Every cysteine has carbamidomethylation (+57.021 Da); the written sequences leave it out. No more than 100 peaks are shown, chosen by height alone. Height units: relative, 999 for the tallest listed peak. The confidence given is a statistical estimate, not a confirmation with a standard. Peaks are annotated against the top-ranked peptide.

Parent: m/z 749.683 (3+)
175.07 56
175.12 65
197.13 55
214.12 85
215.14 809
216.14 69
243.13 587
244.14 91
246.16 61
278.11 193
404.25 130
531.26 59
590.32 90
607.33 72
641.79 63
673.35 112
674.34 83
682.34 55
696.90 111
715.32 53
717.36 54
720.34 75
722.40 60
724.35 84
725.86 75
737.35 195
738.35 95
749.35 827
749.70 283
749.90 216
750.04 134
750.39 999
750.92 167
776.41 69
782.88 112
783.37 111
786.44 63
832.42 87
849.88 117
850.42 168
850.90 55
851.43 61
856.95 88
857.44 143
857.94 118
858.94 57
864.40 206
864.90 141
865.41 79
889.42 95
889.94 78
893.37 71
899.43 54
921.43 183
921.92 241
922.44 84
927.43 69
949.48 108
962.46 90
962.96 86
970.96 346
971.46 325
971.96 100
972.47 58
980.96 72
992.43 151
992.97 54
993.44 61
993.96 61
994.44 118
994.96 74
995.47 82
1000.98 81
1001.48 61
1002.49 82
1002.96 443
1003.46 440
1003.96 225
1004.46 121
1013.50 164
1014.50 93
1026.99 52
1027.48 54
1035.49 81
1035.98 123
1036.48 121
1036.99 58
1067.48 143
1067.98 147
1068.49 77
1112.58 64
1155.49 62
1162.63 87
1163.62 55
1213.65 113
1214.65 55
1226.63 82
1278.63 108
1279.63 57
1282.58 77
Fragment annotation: {"404.25": "y3", "590.32": "y5", "737.35": "y6", "850.42": "y7", "1013.50": "y8", "1112.58": "y9", "1226.63": "y10", "682.34": "y11++", "725.86": "y12++", "782.88": "y13++", "864.40": "y14++", "921.43": "y15++", "1002.96": "y16++", "1067.48": "y17++", "243.13": "b2", "673.35": "y6-CH4SO", "832.42": "y7-H2O", "995.47": "y8-H2O", "970.96": "y16-CH4SO++", "993.96": "y16-H2O++", "994.44": "y16-NH3++", "1035.49": "y17-CH4SO++", "215.14": "a2", "214.12": "internal NV", "278.11": "internal YN", "216.14": "a2 iso1", "244.14": "b2 iso1", "738.35": "y6 iso1", "783.37": "y13++ iso1", "864.90": "y14++ iso1", "865.41": "y14++ iso2", "971.46": "y16-CH4SO++ iso1", "971.96": "y16-CH4SO++ iso2", "972.47": "y16-CH4SO++ iso3", "1003.46": "y16++ iso1", "1003.96": "y16++ iso2", "1004.46": "y16++ iso3", "1014.50": "y8 iso1", "1067.98": "y17++ iso1"}
Ranking:
#1 LEYNYNSHNVYIM[Oxidation]ADKQ[Deamidated]K | probable
Molecular formula: C99H147N25O33S
Theoretical neutral mass: 2246.0314 Da
Bond coverage: 14 of 17
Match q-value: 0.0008
Residues the ladder does not order: A14-D15, K16-K18

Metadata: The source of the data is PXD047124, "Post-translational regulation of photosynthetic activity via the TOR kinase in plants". Organism of origin: Nicotiana benthamiana. The sample: material: leaf; treatment: vehicle (DMSO). Digested with trypsin. MS instrument: Q Exactive | fragmentation: HCD.